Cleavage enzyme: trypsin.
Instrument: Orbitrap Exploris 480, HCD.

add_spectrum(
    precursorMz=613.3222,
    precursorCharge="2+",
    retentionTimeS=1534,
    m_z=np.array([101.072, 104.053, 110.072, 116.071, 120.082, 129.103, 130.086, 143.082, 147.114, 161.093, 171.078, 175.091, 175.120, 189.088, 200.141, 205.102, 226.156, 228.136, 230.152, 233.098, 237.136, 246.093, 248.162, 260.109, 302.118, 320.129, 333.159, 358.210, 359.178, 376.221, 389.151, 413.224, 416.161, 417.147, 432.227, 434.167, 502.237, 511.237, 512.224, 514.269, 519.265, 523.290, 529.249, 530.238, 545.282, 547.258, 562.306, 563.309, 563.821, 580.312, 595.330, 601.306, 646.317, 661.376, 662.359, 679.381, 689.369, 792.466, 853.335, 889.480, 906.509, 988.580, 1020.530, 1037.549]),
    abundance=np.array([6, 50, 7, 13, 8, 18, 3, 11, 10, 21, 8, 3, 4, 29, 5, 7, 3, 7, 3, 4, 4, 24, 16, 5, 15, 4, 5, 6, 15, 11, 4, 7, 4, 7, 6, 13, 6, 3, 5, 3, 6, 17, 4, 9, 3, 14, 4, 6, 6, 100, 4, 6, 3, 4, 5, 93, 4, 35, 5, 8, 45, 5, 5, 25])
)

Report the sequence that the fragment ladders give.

Precursor m/z 613.3222 at 2+ works out to 1224.630 Da neutral mass.

The y ions, taken from the C-terminus, build up from water plus a proton (19.018):
y1 147.114: +128.096 = K
y2 248.162: +101.048 = T
y3 376.221: +128.059 = Q
y4 523.290: +147.069 = F
y5 580.312: +57.022 = G
y6 679.381: +99.069 = V
y7 792.466: +113.085 = L/I
y8 906.509: +114.043 = N
y9 1037.549: +131.040 = M
Gap from the last y ion to MH+: 188.09 = a gap (could be S + T, in either order)

From a start of one proton (1.007), the b ions read from the N-terminal end:
b2 189.088: +188.081 = a gap (could be G + M, or S + T, in either order)
b3 320.129: +131.041 = M
b5 547.258: +227.129 = a gap (could be A + R, or L/I + N, or Q + V, in either order)

Partial sequence: [188.081 Da]MNLVGFQTK. L is written for L/I.

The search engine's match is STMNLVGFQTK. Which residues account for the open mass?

188.081 = ST (calculated 188.080)
Calculated mass 1224.617 Da; observed 1224.630 Da.

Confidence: 0.99
Peaks accounted for: 101.07 (Q immonium); 104.05 (M immonium); 120.08 (F immonium); 129.10 (y1-H2O); 130.09 (y1-NH3); 147.11 (y1); 161.09 (a2); 171.08 (b2-H2O); 189.09 (b2); 200.14 (int(NL-CO)); 205.10 (int(TM-CO)); 228.14 (int(NL)); 230.15 (y2-H2O); 233.10 (int(TM)); 246.09 (int(MN)); 248.16 (y2); 302.12 (b3-H2O); 320.13 (b3); 333.16 (int(GFQ)); 358.21 (y3-H2O); 359.18 (int(MNL)); 376.22 (y3); 416.16 (b4-H2O); 417.15 (b4-NH3); 432.23 (int(VGFQ)); 519.27 (a5); 523.29 (y4); 529.25 (b5-H2O); 547.26 (b5); 562.31 (y5-H2O); 580.31 (y5); 661.38 (y6-H2O); 662.36 (y6-NH3); 679.38 (y6); 792.47 (y7); 889.48 (y8-NH3); 906.51 (y8); 1020.53 (y9-NH3); 1037.55 (y9)